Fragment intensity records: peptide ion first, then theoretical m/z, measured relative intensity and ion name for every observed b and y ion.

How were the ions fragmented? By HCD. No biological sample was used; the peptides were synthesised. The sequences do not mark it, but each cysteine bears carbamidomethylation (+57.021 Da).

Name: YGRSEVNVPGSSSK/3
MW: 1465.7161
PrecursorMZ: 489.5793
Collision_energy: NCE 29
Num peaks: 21
147.11 2 y1
234.14 2 y2
281.65 41 y6^2
297.14 1 b5^2
321.18 2 y3
331.18 1 y7^2
346.67 2 b6^2
377.19 1 b3
403.69 13 b7^2
408.21 4 y4
453.23 4 b8^2
464.23 1 b4
465.23 15 y5
562.28 100 y6
593.27 8 b5
652.33 1 y13^2
661.35 3 y7
692.34 10 b6
775.39 2 y8
806.38 60 b7
905.45 11 b8

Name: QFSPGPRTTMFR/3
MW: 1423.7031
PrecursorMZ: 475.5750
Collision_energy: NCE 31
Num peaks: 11
175.12 16 y1
276.13 1 b2
322.19 5 y2
453.23 4 y3
454.74 19 y7^2
483.25 54 y8^2
531.78 100 y9^2
554.28 5 y4
575.30 88 y10^2
648.83 20 y11^2
655.32 6 y5

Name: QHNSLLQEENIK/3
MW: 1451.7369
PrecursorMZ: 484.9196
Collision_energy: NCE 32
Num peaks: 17
147.11 30 y1
234.10 9 b4^2
260.20 17 y2
266.12 19 b2
290.65 6 b5^2
347.19 1 b6^2
374.24 25 y3
380.17 16 b3
380.70 3 y6^2
467.20 58 b4
503.28 44 y4
580.28 99 b5
632.33 100 y5
693.37 24 b6
760.38 92 y6
821.43 3 b7
873.47 26 y7